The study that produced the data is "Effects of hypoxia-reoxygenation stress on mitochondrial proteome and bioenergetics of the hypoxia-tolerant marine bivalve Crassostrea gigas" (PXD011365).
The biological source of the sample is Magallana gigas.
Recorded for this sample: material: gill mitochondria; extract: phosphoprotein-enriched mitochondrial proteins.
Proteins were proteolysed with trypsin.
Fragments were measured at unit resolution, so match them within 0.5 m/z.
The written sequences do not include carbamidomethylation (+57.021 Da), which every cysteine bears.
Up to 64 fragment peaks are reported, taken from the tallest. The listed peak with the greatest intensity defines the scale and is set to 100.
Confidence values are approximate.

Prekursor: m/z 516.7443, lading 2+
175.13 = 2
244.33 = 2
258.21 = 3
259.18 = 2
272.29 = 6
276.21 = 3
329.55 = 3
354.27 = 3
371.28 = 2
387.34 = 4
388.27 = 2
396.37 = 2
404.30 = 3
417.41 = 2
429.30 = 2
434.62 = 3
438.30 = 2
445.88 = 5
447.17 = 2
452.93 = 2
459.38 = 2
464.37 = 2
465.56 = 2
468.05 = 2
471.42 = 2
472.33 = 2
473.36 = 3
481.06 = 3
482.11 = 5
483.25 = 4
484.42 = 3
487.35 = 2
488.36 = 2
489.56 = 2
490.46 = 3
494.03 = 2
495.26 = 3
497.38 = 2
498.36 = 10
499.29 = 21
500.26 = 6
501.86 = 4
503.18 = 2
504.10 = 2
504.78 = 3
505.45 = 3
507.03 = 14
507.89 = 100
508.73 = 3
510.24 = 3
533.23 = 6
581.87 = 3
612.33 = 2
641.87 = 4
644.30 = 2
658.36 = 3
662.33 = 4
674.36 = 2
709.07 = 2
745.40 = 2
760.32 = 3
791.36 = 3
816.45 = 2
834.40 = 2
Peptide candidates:
- QLEEEEQK, near certain, 99%
Modifications: none; Molecular formula: C42H69N11O19; Calculated mass: 1031.4771 Da; Mass error: -3.0 ppm; Matched intensity: 39%; Bond coverage: 4 of 7; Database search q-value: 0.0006; Order not shown by the fragments: Q1-L2, E6-K8
Peak labels:
b3-NH3	354.27
b3	371.28
y3	404.30
precursor-H2O 2+	507.89
y4	533.23
y5	662.33
y6	791.36